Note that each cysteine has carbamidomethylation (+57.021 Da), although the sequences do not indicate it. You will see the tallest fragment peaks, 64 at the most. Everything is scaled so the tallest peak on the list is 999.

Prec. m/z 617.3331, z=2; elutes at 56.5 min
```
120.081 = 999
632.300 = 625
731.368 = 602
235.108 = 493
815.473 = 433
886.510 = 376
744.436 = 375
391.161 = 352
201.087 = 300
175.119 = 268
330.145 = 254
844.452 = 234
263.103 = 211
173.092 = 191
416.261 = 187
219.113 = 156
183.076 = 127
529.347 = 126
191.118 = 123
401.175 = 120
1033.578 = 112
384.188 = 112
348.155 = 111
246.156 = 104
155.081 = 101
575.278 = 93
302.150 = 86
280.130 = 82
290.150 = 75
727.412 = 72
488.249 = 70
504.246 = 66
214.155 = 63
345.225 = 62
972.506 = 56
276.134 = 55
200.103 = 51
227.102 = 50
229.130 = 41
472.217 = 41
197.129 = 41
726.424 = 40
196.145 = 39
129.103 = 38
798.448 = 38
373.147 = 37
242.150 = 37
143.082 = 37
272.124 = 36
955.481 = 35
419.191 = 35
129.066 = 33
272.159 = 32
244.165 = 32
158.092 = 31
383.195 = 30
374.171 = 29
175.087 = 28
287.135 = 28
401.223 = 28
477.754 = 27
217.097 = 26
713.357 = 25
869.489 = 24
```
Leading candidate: EAFAAQSIAVAR (99%)
PTMs: none
Molecular formula: C54H88N16O17
Calculated mass: 1232.6513 Da
Specificity: one end was not made by the enzyme
Stretches of unproven order: E1-A2, Q6-S7
Fragment ions:
* 120.081 = immonium F
* 815.473 = y8
* 886.510 = y9
* 744.436 = y7
* 201.087 = b2
* 175.119 = y1
* 330.145 = b3-H2O
* 173.092 = a2
* 416.261 = y4
* 219.113 = AF internal
* 183.076 = b2-H2O
* 529.347 = y5
* 191.118 = AF-CO internal
* 1033.578 = y10
* 348.155 = b3
* 246.156 = y2
* 290.150 = AFA internal
* 727.412 = y7-NH3
* 345.225 = y3
* 200.103 = AQ internal
* 229.130 = y2-NH3
* 472.217 = b5-H2O
* 726.424 = y7-H2O
* 798.448 = y8-NH3
* 242.150 = AVA internal
* 143.082 = AA internal
* 419.191 = b4
* 272.159 = SIA internal
* 158.092 = y1-NH3
* 287.135 = AQS internal
* 869.489 = y9-NH3

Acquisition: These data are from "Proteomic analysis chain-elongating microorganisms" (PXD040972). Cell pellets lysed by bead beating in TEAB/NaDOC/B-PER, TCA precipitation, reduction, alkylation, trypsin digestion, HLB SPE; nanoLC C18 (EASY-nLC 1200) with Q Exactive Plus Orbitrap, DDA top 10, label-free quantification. Sample conditions: organism: Clostridium kluyveri-dominated enrichment culture; material: cell pellet; medium: mineral medium. Peptides were produced with trypsin as the protease. The spectra were recorded with HCD fragmentation.